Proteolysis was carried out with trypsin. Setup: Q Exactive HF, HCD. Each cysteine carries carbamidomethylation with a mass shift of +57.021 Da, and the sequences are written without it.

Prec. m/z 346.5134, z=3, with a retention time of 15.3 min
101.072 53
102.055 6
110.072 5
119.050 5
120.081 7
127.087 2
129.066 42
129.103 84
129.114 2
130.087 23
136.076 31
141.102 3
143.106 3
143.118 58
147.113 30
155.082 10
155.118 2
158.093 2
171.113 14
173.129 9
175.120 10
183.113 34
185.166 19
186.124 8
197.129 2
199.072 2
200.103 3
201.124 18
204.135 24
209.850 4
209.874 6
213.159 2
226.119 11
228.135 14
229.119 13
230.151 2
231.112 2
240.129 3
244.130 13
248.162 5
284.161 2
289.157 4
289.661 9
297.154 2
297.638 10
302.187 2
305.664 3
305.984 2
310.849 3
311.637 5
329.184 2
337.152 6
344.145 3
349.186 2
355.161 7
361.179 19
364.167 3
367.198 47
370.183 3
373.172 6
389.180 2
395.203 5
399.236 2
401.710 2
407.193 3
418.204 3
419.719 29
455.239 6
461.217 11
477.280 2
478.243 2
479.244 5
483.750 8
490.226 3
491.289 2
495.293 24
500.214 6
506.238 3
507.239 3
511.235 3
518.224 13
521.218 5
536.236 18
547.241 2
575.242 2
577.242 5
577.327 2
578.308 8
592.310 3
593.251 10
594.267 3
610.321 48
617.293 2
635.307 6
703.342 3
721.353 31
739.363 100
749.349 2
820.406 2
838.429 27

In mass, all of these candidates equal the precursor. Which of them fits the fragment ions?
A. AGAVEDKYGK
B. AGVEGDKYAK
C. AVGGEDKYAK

Chosen: A (AGAVEDKYGK). Matched ions (b and y): 14 for A, 5 for B and 4 for C.

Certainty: very high
Fragment matches: 739.36 (y6+), 129.10 (y1-H2O+), 143.12 (int AV-CO), 101.07 (a2+), 610.32 (y5+), 367.20 (y3+), 129.07 (b2+), 721.35 (y6-H2O+), 136.08 (imm. Y), 147.11 (y1+), 419.72 (y7++), 838.43 (y7+), 495.29 (y4+), 204.14 (y2+), 130.09 (y1-NH3+), 361.18 (y6-H2O++), 536.24 (int EDKY), 201.12 (int VE-CO), 171.11 (int AV), 228.14 (int GAV), 244.13 (int DK), 229.12 (int VE), 186.12 (y2-H2O+), 483.75 (y9++), 355.16 (int EDK-H2O), 102.06 (imm. E), 455.24 (y8++), 373.17 (int EDK), 200.10 (b3+), 592.31 (y5-H2O+), 407.19 (int DKY), 305.66 (y5++), 344.15 (int VED), 370.18 (y6++), 349.19 (y3-H2O+), 477.28 (y4-H2O+), 297.15 (y5-NH3++)